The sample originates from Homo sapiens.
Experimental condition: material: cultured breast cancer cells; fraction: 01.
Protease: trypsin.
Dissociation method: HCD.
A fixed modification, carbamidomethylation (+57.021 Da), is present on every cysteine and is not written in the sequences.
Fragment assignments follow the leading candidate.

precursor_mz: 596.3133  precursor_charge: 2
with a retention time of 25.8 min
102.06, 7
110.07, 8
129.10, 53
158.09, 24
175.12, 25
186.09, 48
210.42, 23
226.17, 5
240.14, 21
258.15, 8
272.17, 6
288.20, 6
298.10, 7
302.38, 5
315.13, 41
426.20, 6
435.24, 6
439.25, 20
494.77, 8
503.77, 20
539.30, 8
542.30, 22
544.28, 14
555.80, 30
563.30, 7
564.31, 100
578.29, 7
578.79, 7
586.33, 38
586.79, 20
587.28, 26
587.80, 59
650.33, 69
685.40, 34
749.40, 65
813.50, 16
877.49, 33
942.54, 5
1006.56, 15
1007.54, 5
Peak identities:
175.12 → y1
288.20 → y2
435.24 → y3
563.30 → y4
650.33 → y5
749.40 → y6
877.49 → y7
439.25 → y7^2+
503.77 → y8^2+
539.30 → y9^2+
186.09 → b2
315.13 → b3
542.30 → b5
586.33 → y5-CH4SO
685.40 → y6-CH4SO
813.50 → y7-CH4SO
942.54 → y8-CH4SO
494.77 → y8-H2O^2+
298.10 → b3-NH3
426.20 → b4-NH3
158.09 → a2
564.31 → precursor-CH4SO^2+
587.80 → precursor-NH3^2+
240.14 → internal-EK-H2O
258.15 → internal-EK
102.06 → imm. E
Plausible peptides:
1. NAEKVSQM[Oxidation]LR [near certain]
Mods: oxidation on M8
Cleavages seen: 9 of 9
Organism: Homo sapiens
Precursor neutral mass: 1190.612 Da